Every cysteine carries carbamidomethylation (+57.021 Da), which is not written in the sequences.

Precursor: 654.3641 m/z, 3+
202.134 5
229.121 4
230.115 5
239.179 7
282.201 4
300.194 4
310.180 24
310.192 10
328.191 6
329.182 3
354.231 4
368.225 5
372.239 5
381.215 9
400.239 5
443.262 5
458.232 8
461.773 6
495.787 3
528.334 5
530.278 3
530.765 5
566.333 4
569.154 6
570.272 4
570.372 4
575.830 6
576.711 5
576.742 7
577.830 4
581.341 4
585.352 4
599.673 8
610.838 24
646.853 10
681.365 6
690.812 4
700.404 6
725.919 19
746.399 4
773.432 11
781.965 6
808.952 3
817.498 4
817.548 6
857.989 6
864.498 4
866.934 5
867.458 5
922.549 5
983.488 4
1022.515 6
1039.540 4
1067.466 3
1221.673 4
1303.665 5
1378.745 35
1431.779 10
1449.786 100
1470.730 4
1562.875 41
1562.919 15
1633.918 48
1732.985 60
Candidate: EVVAIASAALDGFKNEAKK
Confidence: fairly confident
Mods: none
Precursor error: +3.8 ppm
Bond coverage: 7 of 18
Measured neutral mass: 1960.070 Da
Identified fragments: y7 (864.498); y11^2+ (610.838); y13 (1378.745); y14 (1449.786); y15 (1562.875); y16 (1633.918); y17 (1732.985); b2 (229.121); b3 (328.191); y6-NH3 (700.404); y13-NH3^2+ (681.365); y14-H2O (1431.779); y15-NH3^2+ (773.432); y16-NH3^2+ (808.952); y17-H2O^2+ (857.989); b3-H2O (310.180); b4-H2O (381.215); a3 (300.194); int ASA (230.115)

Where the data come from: The biological source of the sample is Arabidopsis thaliana. The sample: material: seedlings; time: 10 days; extract: anti-GFP immunoprecipitation. The peptides result from digestion with trypsin. Note that the data were acquired on timsTOF Pro with CID fragmentation.